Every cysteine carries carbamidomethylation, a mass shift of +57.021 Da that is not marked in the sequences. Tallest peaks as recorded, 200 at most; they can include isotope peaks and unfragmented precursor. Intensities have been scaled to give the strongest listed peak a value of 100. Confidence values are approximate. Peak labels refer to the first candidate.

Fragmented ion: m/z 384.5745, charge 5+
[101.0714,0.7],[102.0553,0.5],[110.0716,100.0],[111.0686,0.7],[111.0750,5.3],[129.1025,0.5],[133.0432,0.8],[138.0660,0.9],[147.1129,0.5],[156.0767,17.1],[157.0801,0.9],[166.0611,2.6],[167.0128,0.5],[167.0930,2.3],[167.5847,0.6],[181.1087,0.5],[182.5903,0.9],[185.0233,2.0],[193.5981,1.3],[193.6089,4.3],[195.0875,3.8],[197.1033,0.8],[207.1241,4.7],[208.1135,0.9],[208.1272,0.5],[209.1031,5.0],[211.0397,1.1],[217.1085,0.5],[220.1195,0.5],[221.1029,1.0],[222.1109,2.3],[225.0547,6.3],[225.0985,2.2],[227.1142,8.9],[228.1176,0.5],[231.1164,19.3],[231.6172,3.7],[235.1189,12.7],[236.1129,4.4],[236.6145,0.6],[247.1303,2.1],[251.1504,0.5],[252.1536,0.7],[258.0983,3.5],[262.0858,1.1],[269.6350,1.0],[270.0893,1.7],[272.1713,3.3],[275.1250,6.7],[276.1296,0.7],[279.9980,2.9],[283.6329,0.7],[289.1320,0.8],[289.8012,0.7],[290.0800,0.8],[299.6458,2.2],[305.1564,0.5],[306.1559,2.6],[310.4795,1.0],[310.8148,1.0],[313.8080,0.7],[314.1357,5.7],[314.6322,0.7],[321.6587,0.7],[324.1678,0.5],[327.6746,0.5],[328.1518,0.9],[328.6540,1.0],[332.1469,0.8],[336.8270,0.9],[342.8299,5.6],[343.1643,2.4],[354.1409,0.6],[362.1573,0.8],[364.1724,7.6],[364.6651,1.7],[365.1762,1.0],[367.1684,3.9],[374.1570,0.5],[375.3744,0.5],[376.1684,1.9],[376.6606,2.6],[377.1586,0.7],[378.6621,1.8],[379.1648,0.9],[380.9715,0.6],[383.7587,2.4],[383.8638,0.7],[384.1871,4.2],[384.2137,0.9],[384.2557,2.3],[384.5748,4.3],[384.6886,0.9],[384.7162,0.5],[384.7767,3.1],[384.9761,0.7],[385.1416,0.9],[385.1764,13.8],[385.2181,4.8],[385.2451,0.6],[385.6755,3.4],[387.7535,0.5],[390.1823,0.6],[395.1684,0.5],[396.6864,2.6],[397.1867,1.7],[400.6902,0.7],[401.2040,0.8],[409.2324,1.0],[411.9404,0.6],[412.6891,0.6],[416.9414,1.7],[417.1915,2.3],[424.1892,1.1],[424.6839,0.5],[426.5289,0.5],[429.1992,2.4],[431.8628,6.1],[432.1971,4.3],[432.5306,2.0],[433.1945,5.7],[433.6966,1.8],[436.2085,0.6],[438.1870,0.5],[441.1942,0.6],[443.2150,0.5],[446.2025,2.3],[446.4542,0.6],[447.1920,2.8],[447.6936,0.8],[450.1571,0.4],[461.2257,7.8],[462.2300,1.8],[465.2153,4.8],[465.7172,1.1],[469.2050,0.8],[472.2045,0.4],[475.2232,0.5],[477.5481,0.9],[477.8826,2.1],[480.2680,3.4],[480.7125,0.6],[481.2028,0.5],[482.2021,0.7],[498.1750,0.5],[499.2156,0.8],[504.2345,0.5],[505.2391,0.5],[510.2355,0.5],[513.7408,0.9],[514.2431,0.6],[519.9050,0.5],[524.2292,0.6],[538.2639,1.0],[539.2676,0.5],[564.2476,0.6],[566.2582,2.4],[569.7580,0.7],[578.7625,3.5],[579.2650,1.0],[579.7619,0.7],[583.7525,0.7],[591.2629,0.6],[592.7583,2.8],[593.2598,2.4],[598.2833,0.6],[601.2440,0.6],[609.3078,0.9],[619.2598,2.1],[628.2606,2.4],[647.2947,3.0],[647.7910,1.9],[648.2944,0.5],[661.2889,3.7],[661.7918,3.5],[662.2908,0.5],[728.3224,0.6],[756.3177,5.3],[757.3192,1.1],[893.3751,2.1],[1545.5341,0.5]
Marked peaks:
immonium Q: 101.07
immonium E: 102.06
immonium H: 110.07
immonium H+i: 111.08
b2^2: 138.07
y1: 156.08
y1+i: 157.08
int HG-CO: 167.09
y3^2: 182.59
int HG: 195.09
int HS-CO: 197.10
int HP-CO: 207.12
int HP-CO+i: 208.13
y2-H2O: 209.10
int HS: 225.10
y2: 227.11
y2+i: 228.12
y4^2: 231.12
y4^2+i: 231.62
int HP: 235.12
a2: 247.13
b2: 275.13
b2+i: 276.13
y5^2: 299.65
int PHA: 306.16
y8^3: 310.48
y8^3+i: 310.81
b5^2: 314.63
int HGH: 332.15
y9^3: 342.83
y9^3+i: 343.16
int SHE: 354.14
b3: 362.16
y3: 364.17
y3+i: 365.18
int HEQ-H2O: 377.16
b6^2: 378.66
b6^2+i: 379.16
precursor-H2O^5: 380.97
precursor^5: 384.57
precursor^5+i: 384.78
precursor^5+2i: 384.98
int HEQ: 395.17
y7^2: 396.69
y7^2+i: 397.19
int HPHG: 429.20
b7-H2O^2: 438.19
b11^3: 441.19
y4-H2O: 443.22
b7^2: 447.19
b7^2+i: 447.69
y4: 461.23
y4+i: 462.23
y8^2: 465.22
y8^2+i: 465.72
int HGHH: 469.21
b4-H2O: 481.20
int SHEQ: 482.20
b4: 499.22
y9^2: 513.74
y9^2+i: 514.24
y13^3: 519.91
b9^2: 564.25
int PHGHH: 566.26
b10-H2O^2: 583.75
b10^2: 592.76
b10^2+i: 593.26
y5: 598.28
b5: 628.26
b11^2: 661.29
b11^2+i: 661.79
b11^2+2i: 662.29
a6: 728.32
b6: 756.32
b6+i: 757.32
b7: 893.38
Peptide matches:
1) HHSHEQHPHGHHPHAH (prob. 0.99)
PTMs: none
Matched intensity: 64%
Cleavages seen: 14 of 15
Protein: Histidine-rich glycoprotein (HRG, P04196)
Residues: 354-369
Measured neutral mass: 1917.836 Da
Stretches of unproven order: none

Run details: Derived from Homo sapiens. Spectra were acquired by HCD fragmentation.